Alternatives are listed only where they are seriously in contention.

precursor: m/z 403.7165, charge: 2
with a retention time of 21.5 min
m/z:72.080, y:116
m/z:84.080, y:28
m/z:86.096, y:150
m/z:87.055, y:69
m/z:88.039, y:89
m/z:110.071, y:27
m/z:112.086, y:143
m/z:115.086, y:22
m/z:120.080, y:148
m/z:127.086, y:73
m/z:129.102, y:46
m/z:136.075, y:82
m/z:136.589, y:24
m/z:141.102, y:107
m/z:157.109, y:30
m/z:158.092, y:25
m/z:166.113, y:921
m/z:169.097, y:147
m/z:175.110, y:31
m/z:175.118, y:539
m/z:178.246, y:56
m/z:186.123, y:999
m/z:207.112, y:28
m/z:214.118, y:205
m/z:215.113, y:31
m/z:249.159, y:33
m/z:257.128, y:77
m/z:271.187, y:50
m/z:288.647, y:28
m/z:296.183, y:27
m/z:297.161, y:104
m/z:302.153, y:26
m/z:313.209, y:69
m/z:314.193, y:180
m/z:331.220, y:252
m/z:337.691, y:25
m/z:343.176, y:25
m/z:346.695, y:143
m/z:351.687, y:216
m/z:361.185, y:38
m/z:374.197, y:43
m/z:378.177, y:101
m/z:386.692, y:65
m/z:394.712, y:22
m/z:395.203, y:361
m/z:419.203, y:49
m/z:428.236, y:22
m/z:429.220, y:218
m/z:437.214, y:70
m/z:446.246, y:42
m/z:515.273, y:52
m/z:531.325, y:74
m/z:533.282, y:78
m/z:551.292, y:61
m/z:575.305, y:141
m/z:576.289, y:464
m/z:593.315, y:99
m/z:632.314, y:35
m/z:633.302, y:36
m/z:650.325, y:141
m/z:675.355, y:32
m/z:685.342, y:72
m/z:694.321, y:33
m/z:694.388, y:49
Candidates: {"RFAAGER": 0.70}
Observed mass: 805.418 Da
Annotation:
mz,ion
175.118,y1
361.185,y3
650.325,y6
446.246,b4
632.314,b6
157.109,y1-H2O
158.092,y1-NH3
343.176,y3-H2O
633.302,y6-NH3
428.236,b4-H2O
429.220,b4-NH3
215.113,b4-NH3²⁺
394.712,parent-H2O²⁺
395.203,parent-NH3²⁺
112.086,imm(R-NH3)
120.080,imm(F)

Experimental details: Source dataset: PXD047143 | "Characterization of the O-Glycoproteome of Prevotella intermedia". Species: Prevotella intermedia ATCC 25611 = DSM 20706. Recorded for this sample: strain: ATCC 25611. Digestion of the proteins employed trypsin. Acquisition instrument: Orbitrap Fusion Lumos.